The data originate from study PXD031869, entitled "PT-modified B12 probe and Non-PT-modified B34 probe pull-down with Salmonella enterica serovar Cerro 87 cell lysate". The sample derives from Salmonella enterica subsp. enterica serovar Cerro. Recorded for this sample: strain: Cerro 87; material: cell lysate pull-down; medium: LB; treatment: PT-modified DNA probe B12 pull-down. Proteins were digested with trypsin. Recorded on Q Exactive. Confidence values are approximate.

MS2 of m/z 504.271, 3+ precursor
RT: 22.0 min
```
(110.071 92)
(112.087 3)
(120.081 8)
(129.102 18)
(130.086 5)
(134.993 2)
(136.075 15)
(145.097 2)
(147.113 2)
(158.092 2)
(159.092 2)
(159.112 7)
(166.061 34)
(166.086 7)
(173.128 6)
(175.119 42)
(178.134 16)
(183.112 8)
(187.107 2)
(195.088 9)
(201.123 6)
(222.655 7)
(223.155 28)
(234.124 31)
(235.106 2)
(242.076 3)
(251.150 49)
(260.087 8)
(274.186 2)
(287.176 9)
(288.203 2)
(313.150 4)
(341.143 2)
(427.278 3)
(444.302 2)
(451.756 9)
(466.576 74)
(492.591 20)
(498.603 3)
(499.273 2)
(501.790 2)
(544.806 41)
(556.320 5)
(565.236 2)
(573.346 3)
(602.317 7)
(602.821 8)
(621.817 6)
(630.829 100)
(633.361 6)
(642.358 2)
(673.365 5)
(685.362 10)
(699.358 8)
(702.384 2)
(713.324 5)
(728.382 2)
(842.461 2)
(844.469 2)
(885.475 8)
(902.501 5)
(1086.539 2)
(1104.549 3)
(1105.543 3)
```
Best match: LHGDSVSLEELRR
Conf.: almost certain, 99%
Mods: none; Chemical formula: C63H107N21O22; Calculated monoisotopic mass: 1509.7900 Da; Cleavages seen: 9 of 12; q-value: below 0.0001; Precursor neutral mass: 1509.791 Da; Residues whose order the peaks leave open: S5-V6, S7-L8, L11-R12
Fragment annotation: y1 175.12 | y3 444.30 | y3²⁺ 222.66 | y4 573.35 | y4²⁺ 287.18 | y5 702.38 | y7 902.50 | y7²⁺ 451.76 | y9²⁺ 544.81 | y10²⁺ 602.32 | y11²⁺ 630.83 | y12²⁺ 699.36 | y12³⁺ 466.58 | b2 251.15 | y1-NH3 158.09 | y3-NH3 427.28 | y4-NH3 556.32 | y5-NH3 685.36 | y7-NH3 885.48 | a2 223.16 | internal SV-CO 159.11 | internal SL-CO 173.13 | internal SL-H2O 183.11 | internal SV 187.11 | internal HG 195.09 | internal SL 201.12 | internal GDS-H2O 242.08 | internal GDS 260.09 | immonium H 110.07 | immonium R-NH3 112.09 | y10²⁺ isotope 602.82